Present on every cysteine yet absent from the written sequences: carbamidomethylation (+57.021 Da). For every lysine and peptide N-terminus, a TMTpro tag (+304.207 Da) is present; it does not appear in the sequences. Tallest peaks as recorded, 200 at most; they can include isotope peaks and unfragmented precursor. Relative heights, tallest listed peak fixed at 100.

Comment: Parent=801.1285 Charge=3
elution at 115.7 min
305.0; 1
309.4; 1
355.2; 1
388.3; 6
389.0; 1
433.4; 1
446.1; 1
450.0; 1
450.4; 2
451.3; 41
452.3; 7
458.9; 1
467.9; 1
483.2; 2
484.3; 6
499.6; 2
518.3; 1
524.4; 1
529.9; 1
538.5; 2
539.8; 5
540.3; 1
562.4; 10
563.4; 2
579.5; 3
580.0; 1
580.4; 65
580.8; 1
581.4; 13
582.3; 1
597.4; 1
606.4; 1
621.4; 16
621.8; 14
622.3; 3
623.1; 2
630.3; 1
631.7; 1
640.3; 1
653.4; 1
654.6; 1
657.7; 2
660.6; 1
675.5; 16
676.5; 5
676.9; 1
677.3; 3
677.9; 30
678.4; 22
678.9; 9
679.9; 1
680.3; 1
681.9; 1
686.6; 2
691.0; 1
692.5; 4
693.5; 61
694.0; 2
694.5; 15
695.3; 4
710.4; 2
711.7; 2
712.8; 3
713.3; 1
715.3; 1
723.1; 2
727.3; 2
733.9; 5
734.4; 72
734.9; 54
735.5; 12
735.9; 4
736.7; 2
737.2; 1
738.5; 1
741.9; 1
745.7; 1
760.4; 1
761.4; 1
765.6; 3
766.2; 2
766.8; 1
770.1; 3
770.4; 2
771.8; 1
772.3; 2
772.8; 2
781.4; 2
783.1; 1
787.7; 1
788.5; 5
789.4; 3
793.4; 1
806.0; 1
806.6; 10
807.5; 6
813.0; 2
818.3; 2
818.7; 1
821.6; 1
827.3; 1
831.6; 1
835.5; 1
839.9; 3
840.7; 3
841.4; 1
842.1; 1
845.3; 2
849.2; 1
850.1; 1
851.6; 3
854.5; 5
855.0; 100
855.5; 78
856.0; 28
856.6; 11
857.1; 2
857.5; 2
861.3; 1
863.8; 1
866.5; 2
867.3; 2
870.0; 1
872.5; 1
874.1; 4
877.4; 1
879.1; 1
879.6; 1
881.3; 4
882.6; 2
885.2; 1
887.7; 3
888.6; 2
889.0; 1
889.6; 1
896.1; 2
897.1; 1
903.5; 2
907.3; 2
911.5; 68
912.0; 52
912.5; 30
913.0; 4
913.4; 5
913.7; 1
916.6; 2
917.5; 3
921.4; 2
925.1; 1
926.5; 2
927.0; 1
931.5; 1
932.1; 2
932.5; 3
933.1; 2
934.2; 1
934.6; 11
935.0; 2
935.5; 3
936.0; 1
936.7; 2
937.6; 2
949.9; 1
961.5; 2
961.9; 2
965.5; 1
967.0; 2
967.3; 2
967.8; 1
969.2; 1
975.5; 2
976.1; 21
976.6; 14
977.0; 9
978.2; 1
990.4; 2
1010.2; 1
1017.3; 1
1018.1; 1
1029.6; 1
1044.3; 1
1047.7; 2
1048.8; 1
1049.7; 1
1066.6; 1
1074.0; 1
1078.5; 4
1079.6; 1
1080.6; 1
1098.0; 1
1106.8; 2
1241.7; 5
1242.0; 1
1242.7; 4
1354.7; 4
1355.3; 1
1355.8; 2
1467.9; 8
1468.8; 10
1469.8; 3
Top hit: M[+15.9949]NQAAELYLIQIIEK
Confidence: 99%
Modifications: oxidation on M1
Formula: C96[13C]14H183N21[15N]4O31S
Calculated monoisotopic mass: 2400.3584 Da
Explained intensity: 37%
Protein: VWFA domain-containing protein (LOC715292, F6Q2F7)
Residues: 370-384
Protein's organism: Macaca mulatta
Residues the ladder does not order: N2-L7
Annotation:
  451.3 y1
  539.8 b7^2+
  562.4 y2-H2O
  580.4 y2
  621.4 b8^2+
  675.5 y3-H2O
  677.9 b9^2+
  693.5 y3
  734.4 b10^2+
  788.5 y4-H2O
  789.4 y4-H2O M+1
  806.6 y4
  807.5 y4 M+1
  911.5 b13^2+
  916.6 y5-H2O
  934.6 y5
  975.5 y14^2+
  1047.7 y6
  1048.8 y6 M+1
  1078.5 b7
  1079.6 b7 M+1
  1241.7 b8
  1354.7 b9
  1467.9 b10

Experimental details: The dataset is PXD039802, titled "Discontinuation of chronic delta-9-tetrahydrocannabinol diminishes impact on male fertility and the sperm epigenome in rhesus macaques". Taxon: Macaca mulatta. Conditions of this sample: run type: fraction series; material: seminal fluid; mixed conditions: pre-THC, moderate THC, heavy THC and post-discontinuation samples plus pooled reference. The enzyme used for digestion was trypsin. Spectra were acquired on Orbitrap Fusion. Fragment tolerance: 0.5 m/z.